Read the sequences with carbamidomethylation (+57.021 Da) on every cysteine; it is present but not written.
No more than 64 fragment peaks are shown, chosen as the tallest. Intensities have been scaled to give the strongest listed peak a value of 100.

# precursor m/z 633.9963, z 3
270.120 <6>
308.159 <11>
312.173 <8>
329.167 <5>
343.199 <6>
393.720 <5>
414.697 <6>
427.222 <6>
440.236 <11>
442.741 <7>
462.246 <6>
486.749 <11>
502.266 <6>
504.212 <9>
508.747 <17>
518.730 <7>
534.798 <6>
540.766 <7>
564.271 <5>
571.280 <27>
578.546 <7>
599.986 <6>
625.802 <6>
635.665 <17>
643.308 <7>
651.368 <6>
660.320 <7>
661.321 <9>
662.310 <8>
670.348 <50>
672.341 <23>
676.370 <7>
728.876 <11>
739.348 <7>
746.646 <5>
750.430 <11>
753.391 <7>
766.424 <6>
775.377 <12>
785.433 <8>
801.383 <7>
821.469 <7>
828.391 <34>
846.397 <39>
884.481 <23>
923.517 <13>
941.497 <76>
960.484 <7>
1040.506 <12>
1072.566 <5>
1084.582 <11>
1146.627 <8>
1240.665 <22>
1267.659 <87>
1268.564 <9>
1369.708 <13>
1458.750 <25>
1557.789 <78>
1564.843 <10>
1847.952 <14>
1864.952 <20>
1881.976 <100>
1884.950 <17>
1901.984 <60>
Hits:
1) QK[+86.0368]TSEWIGTLVMQHR	0.85
PTMs: hydroxyisobutyrylation on K2 | Theoretical neutral mass: 1898.9673 Da | Share of listed intensity explained: 42% | Bond coverage: 11 of 14 | Order taken from the database: Q1-K2, T9-L10, H14-R15
Labelled peaks:
y2: 312.173
y3: 440.236
y4: 571.280
y5: 670.348
y7: 884.481
y7^2: 442.741
y8: 941.497
y10: 1240.665
y11: 1369.708
y12^2: 728.876
y13: 1557.789
b2: 343.199
b5: 660.320
b6: 846.397
b8^2: 508.747
y8-H2O^2: 462.246
b3-NH3: 427.222
b6-H2O: 828.391
b6-H2O^2: 414.697
internal TSEW: 504.212

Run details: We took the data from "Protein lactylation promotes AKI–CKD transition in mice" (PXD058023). The sample was obtained from Mus musculus. Proteolysis: trypsin. Instrument = timsTOF Pro. Peaks come from MaxQuant's processed lists, in which most multiply charged fragments are given as 1+.